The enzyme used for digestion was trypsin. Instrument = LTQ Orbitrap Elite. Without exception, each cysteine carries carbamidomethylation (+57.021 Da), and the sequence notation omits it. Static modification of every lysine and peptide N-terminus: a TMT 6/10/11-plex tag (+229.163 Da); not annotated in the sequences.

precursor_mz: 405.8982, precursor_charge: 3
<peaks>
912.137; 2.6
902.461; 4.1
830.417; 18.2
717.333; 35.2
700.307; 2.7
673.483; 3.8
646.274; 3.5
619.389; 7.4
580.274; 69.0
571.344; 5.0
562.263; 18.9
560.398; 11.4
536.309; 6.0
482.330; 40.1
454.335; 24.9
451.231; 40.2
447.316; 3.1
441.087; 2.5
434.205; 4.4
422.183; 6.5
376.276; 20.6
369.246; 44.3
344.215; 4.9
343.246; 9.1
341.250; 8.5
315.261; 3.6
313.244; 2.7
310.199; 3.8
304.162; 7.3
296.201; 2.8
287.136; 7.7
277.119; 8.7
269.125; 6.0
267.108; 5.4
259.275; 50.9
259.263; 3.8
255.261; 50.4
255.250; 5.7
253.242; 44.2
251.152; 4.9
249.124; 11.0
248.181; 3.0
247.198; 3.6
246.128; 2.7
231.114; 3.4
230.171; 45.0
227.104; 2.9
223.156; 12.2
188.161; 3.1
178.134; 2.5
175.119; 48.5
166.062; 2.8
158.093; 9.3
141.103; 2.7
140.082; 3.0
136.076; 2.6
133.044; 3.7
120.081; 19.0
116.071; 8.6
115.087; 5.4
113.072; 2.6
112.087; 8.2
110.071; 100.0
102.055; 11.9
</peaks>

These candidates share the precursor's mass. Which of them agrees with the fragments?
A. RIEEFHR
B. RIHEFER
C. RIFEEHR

B; RIHEFER. The matched b and y ions number 3 for A, 6 for B and 3 for C.

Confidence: almost certain
Peak labels: 102.06 [imm(E)] | 110.07 [imm(H)] | 112.09 [imm(R-NH3)] | 120.08 [imm(F)] | 158.09 [y1-NH3] | 175.12 [y1] | 223.16 [int IH-CO] | 230.17 [whole tag] | 249.12 [int EF-CO] | 251.15 [int IH] | 267.11 [int HE] | 277.12 [int EF] | 287.14 [y2-NH3] | 304.16 [y2] | 310.20 [b3-NH3 2+] | 434.21 [y3-NH3] | 451.23 [y3] | 482.33 [b2-NH3] | 562.26 [y4-H2O] | 580.27 [y4] | 619.39 [b3-NH3] | 700.31 [y5-NH3] | 717.33 [y5] | 830.42 [y6]